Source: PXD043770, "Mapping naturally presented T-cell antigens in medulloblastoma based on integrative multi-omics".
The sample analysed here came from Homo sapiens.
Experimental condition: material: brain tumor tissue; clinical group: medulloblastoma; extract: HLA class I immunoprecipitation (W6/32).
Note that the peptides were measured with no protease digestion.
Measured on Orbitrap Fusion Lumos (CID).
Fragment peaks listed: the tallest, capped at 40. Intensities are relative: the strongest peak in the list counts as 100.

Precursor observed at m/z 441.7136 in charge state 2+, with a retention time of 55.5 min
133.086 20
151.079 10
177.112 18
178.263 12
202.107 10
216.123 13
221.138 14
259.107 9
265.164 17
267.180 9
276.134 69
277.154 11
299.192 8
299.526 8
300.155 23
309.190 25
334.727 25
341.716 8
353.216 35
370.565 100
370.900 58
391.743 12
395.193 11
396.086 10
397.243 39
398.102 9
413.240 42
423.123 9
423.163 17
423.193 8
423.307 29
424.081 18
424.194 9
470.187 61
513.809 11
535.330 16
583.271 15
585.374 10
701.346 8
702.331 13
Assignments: y4 = 470.187; y5 +I = 583.271; b3 +DAL = 300.155; b4 +I = 413.240; b7 +SSN = 701.346
Candidate: DALISSNY
Confidence: strong, 90%
Other possibilities: none in contention
Mods: none
Precursor error: -0.5 ppm
Cleavages seen: 3 of 7
Source protein: TBC1 domain family member 5 (TBC1D5, Q92609)
Protein's organism: Homo sapiens
Measured neutral mass: 881.413 Da
Order taken from the database: D1-L3, S5-N7